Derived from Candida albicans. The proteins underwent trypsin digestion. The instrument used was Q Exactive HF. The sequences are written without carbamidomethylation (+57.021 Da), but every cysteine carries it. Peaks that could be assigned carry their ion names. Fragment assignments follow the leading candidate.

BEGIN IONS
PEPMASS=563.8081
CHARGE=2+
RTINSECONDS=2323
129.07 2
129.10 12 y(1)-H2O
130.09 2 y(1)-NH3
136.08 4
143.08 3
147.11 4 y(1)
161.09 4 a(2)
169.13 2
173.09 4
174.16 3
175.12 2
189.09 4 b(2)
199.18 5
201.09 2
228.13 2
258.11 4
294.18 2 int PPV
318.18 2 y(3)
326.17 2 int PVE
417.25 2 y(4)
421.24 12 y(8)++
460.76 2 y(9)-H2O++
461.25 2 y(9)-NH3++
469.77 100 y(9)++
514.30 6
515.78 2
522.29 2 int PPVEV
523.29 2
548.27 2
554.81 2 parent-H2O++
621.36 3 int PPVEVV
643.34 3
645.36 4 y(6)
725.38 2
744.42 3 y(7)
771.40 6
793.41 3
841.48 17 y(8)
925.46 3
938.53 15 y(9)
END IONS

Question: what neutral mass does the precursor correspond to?
In daltons, 1125.602, from (m/z − 1.00728) × 2.

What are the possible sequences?
1) STPPVEVVGNK (confidence 0.99)

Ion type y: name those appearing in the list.
y1, y3, y4, y6, y7, y8 and y9.

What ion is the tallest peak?
At m/z 469.77: y(9)++, corresponding to the last 9 residues (PPVEVVGNK), charge 2+.